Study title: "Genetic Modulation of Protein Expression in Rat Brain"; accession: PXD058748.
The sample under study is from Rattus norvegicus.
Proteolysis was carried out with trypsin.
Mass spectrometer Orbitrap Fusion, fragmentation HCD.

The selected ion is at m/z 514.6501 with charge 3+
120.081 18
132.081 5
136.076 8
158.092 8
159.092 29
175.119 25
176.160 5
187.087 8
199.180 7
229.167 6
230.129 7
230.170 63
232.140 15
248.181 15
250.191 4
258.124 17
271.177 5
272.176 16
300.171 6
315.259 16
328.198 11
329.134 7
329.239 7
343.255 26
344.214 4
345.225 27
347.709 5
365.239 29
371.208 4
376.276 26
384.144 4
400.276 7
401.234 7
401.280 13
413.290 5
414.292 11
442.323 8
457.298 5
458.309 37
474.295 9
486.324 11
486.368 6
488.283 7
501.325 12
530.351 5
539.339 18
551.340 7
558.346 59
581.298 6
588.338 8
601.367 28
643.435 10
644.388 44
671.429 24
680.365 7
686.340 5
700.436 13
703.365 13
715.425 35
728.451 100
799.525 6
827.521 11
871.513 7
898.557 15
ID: (tmt)-IASGLGVAWIIGR
Certainty: very strong, 99%
PTMs: a TMT 6/10/11-plex tag on the N-terminus
Calculated monoisotopic mass: 1540.9292 Da
Error: -0.5 ppm
Cleavages seen: 12 of 12
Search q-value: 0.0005
Stretches of unproven order: none
Ion assignments: b6 at 728.451, tag ion at 230.170, b4 at 558.346, y5 at 644.388, y4 at 458.309, y6 at 715.425, imm(W) at 159.092, y3 at 345.225, b1 at 343.255, y1 at 175.119, b5 at 671.429, internal AW at 258.124, internal WI-CO at 272.176, a1 at 315.259, y2 at 232.140, b8 at 898.557, b3 at 501.325, b2 at 414.292, y3-NH3 at 328.198, b7 at 827.521, a5 at 643.435, y1-NH3 at 158.092, y8 at 871.513, internal AW-CO at 230.129, a7 at 799.525, internal WI at 300.171, a4 at 530.351, internal AWI at 371.208